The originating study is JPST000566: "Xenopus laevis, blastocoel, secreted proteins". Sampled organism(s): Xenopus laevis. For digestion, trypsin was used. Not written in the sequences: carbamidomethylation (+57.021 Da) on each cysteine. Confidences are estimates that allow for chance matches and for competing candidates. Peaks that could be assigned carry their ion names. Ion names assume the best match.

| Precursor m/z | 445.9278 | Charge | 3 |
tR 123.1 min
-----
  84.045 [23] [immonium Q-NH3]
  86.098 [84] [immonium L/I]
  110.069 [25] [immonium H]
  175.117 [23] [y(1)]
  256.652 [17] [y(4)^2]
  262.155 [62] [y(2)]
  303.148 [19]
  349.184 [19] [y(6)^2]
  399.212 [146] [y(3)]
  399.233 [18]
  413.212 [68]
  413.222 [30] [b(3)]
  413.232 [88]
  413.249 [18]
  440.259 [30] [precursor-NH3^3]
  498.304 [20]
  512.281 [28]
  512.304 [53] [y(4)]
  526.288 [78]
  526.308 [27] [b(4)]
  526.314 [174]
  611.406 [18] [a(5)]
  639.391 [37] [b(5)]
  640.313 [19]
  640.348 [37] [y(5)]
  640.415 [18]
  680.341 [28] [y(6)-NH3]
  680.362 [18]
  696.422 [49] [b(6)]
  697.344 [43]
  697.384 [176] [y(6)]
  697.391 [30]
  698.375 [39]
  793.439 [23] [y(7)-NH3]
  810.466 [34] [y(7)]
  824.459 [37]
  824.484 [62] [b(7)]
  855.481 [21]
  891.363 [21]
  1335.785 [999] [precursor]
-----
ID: RQQLLGQLHSR
P(correct): 0.99
Modifications: none
Error: +6.3 ppm
Share of listed intensity explained: 73%
Measured neutral mass: 1334.762 Da